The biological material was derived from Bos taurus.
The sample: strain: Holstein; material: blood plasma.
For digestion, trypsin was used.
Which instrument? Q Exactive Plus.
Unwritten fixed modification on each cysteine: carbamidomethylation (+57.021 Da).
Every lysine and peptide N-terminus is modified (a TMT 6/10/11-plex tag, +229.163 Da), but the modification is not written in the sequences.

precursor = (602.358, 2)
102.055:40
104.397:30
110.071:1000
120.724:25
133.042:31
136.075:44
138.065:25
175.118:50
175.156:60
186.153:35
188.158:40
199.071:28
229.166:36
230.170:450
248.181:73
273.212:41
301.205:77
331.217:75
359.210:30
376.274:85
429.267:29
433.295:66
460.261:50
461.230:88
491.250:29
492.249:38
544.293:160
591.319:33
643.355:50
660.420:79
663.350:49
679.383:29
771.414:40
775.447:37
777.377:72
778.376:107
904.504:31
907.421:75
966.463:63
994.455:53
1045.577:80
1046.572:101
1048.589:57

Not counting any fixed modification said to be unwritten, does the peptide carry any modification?
No modifications to list.

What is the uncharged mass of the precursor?
1202.701 Da; that is (m/z − 1.00728) times 2.

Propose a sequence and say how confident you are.
AQDVQGK (0.99)

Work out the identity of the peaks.
230.170 [intact tag]; 273.212 [a1+]; 301.205 [b1+]; 376.274 [y1+]; 429.267 [b2+]; 433.295 [y2+]; 544.293 [b3+]; 643.355 [b4+]; 660.420 [y4+]; 771.414 [b5+]; 775.447 [y5+]

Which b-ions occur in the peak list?
b1, b2, b3, b4 and b5.